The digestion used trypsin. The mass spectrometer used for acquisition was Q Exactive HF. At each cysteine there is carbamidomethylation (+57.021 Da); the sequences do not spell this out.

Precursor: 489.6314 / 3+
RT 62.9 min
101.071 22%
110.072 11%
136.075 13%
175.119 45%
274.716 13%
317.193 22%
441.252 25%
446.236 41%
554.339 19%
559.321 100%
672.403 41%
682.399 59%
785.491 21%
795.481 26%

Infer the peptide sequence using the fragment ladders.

Neutral precursor mass: 1465.872 Da, from m/z 489.6314 at charge 3+.

y fragments, read from the C-terminus, starting with one water and one proton (19.018):
y1 175.119: +156.101 = R
y3 317.193: +142.074 = possibly A + A
y4 446.236: +129.043 = E
y5 559.321: +113.085 = L/I
y6 672.403: +113.082 = L/I
y7 785.491: +113.088 = L/I
The whole peptide (MH+) lies 681.39 above the last y ion, matching residues not identified by this step

b series from the N-terminal end, starting value H+ (1.007):
b? 441.252: +440.245 = residues not identified by this step
b? 554.339: +113.087 = L/I
b? 682.399: +128.060 = Q
b? 795.481: +113.082 = L/I

Together the steps give <gap 440.245>LQLLLE<gap 142.074>R, with each open stretch written as its mass. Leu and Ile weigh the same, so both are written L.

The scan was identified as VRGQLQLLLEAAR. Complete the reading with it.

- VRGQ: calculated 440.250, observed 440.245
- AA: calculated 142.074, observed 142.074
Calculated mass 1465.873 Da; observed 1465.872 Da.

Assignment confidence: very strong, 99%
Labelled peaks:
| m/z | ion |
|---|---|
| 101.071 | Imm-Q |
| 175.119 | y1 |
| 317.193 | y3 |
| 441.252 | b4 |
| 446.236 | y4 |
| 554.339 | b5 |
| 559.321 | y5 |
| 672.403 | y6 |
| 682.399 | b6 |
| 785.491 | y7 |
| 795.481 | b7 |